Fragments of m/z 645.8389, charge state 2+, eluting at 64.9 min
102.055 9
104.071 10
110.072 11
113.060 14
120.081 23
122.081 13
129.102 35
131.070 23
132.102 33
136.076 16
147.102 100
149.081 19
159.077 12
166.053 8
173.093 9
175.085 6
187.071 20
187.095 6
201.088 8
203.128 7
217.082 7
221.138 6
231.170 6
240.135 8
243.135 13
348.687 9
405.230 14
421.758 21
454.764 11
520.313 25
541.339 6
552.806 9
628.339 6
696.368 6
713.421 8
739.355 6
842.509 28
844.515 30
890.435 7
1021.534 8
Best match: GEFDPSKERLL (90%)
Modifications: none
Formula: C57H91N15O19
Calculated monoisotopic mass: 1289.6616 Da
Mass error: +1.3 ppm
Cleavages seen: 3 of 10
Protein's organism: Homo sapiens
Residues whose order the peaks leave open: G1-E2, F3-D4, P5-L10
Marked peaks:
102.055 → Imm-E
120.081 → Imm-F
132.102 → y1
159.077 → a2
187.071 → b2
421.758 → y7++
552.806 → y9++
842.509 → y7

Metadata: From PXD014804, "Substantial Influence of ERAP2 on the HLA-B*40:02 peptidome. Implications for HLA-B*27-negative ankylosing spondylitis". Organism: Homo sapiens. Sample details: strain: HMy2.C1R transfected with HLA-B*40:02; material: B lymphoblastoid cells; extract: HLA class I-bound peptides (W6/32 immunoaffinity, acid elution). No protease was used to prepare these peptides. The instrument was Q Exactive, and the fragmentation method was HCD.